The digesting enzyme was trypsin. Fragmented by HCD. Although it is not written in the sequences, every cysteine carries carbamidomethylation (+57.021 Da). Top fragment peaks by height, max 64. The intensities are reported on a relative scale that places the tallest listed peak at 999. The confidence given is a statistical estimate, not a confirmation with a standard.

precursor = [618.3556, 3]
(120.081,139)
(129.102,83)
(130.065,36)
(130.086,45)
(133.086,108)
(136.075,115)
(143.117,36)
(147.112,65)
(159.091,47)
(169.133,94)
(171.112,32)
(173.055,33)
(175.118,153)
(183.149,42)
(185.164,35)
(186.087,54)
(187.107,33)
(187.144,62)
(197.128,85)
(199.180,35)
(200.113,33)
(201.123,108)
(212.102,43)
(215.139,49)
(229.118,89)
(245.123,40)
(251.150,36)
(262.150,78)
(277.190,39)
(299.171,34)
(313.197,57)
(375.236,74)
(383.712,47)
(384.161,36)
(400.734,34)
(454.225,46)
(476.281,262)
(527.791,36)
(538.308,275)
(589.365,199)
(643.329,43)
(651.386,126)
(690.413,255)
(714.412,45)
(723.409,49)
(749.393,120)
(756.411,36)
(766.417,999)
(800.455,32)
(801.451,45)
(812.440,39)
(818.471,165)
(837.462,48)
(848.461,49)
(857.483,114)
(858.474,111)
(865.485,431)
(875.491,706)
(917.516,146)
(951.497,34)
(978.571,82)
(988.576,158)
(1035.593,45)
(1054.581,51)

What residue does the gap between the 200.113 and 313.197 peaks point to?
Observed difference: 113.084. Matching residue: leucine or isoleucine (L/I). Residue mass: 113.084.

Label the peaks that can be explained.
175.118	y1
262.150	y2
375.236	y3
476.281	y4
589.365	y5
690.413	y6
818.471	y7
875.491	y8
988.576	y9
200.113	b1
313.197	b2
538.308	b5
651.386	b6
766.417	b7
383.712	b7++
865.485	b8
978.571	b9
1035.593	b10
245.123	y2-NH3
800.455	y7-H2O
801.451	y7-NH3
400.734	y7-H2O++
857.483	y8-H2O
749.393	b7-NH3
848.461	b8-NH3
143.117	int IG-CO
171.112	int IG
186.087	int GQ
187.144	int TI-CO
197.128	int TI-H2O
201.123	int IS
215.139	int TI
229.118	int ID
299.171	int IGQ
454.225	int PGAID

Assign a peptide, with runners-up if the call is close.
[Carbamyl]-RLPGAIDVIGQTITISR [near certain, 99%]

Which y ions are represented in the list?
y1, y2, y3, y4, y5, y6, y7, y8 and y9.

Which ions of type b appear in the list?
b1, b2, b5, b6, b7, b8, b9 and b10.

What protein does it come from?
Pre-mRNA 3'-end-processing factor FIP1 (FIP1L1, Q6UN15), residues 309 to 325.

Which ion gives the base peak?
The peak at m/z 766.417 is b7: the first 7 residues (RLPGAID), charge 1+.